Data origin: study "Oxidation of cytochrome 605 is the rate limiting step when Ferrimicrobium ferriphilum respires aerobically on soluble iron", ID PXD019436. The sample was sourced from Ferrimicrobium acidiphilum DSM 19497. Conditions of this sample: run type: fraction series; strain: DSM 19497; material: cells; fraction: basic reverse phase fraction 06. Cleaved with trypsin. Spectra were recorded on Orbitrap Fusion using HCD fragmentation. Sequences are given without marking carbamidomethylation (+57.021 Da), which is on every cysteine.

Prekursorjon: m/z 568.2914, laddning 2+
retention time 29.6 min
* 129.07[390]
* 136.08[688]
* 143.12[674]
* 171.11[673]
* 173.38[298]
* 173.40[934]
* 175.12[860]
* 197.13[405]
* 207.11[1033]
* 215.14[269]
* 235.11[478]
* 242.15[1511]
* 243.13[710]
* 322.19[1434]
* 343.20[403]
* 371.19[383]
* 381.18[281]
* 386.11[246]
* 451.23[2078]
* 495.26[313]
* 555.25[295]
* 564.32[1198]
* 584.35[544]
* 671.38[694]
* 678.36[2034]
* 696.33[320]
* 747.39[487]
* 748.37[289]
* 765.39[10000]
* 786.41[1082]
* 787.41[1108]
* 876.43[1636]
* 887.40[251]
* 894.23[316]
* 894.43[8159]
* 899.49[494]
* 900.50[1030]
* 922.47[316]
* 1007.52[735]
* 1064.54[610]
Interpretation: AGLQ[Deamidated]SNIQ[Deamidated]FR
Estimated confidence: 99%
Modifications: deamidation on Q4 and deamidation on Q8; Share of listed intensity explained: 76%; Backbone bonds with an ion: 9 of 9; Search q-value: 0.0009; Source protein: non-specific serine/threonine protein kinase (pknB1, A0A0D8FTE6); Location: 393-402; Precursor neutral mass: 1134.568 Da; Order not fixed by the main ion series: none
Explained peaks: 175.12 (y1+), 322.19 (y2+), 451.23 (y3+), 564.32 (y4+), 678.36 (y5+), 765.39 (y6+), 894.43 (y7+), 1007.52 (y8+), 1064.54 (y9+), 129.07 (b2+), 242.15 (b3+), 371.19 (b4+), 747.39 (y6-H2O+), 876.43 (y7-H2O+), 495.26 (y8-H2O++), 555.25 (b6-NH3+), 343.20 (a4+), 143.12 (internal GL-CO), 171.11 (internal GL), 215.14 (internal LQ[Deamidated]-CO), 243.13 (internal LQ[Deamidated])